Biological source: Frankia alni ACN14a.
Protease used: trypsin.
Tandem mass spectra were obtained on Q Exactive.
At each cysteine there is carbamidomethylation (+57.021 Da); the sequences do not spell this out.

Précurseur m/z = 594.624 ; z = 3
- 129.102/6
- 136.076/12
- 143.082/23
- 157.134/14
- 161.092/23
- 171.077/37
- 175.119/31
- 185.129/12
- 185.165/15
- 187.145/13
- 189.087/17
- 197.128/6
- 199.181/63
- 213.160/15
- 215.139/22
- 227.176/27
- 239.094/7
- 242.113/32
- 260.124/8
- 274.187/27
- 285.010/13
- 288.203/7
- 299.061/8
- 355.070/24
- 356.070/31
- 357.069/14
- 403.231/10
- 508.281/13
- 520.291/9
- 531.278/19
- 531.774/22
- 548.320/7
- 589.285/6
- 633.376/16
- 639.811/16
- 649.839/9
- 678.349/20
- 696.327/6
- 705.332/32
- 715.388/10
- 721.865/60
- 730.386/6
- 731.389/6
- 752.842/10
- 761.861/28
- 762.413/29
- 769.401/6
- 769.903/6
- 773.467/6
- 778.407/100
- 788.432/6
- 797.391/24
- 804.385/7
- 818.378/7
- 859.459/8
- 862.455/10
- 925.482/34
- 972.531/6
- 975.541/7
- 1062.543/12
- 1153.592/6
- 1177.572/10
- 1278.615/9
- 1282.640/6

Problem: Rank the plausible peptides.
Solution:
1. STALMTDHYELTMLR, probability 0.99

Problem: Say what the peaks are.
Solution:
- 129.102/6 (?)
- 136.076/12 (Y immonium)
- 143.082/23 (?)
- 157.134/14 (?)
- 161.092/23 (a2)
- 171.077/37 (b2-18)
- 175.119/31 (y1)
- 185.129/12 (?)
- 185.165/15 (?)
- 187.145/13 (?)
- 189.087/17 (b2)
- 197.128/6 (?)
- 199.181/63 (?)
- 213.160/15 (?)
- 215.139/22 (?)
- 227.176/27 (?)
- 239.094/7 (?)
- 242.113/32 (b3-18)
- 260.124/8 (b3)
- 274.187/27 (?)
- 285.010/13 (?)
- 288.203/7 (y2)
- 299.061/8 (?)
- 355.070/24 (?)
- 356.070/31 (?)
- 357.069/14 (?)
- 403.231/10 (?)
- 508.281/13 (?)
- 520.291/9 (y4)
- 531.278/19 (?)
- 531.774/22 (y8^2)
- 548.320/7 (?)
- 589.285/6 (y9^2)
- 633.376/16 (y5)
- 639.811/16 (y10^2)
- 649.839/9 (?)
- 678.349/20 (?)
- 696.327/6 (y11-18^2)
- 705.332/32 (y11^2)
- 715.388/10 (?)
- 721.865/60 (?)
- 730.386/6 (?)
- 731.389/6 (?)
- 752.842/10 (?)
- 761.861/28 (?)
- 762.413/29 (y6)
- 769.401/6 (?)
- 769.903/6 (?)
- 773.467/6 (?)
- 778.407/100 (?)
- 788.432/6 (?)
- 797.391/24 (y13^2)
- 804.385/7 (?)
- 818.378/7 (?)
- 859.459/8 (?)
- 862.455/10 (?)
- 925.482/34 (y7)
- 972.531/6 (?)
- 975.541/7 (?)
- 1062.543/12 (y8)
- 1153.592/6 (?)
- 1177.572/10 (y9)
- 1278.615/9 (y10)
- 1282.640/6 (?)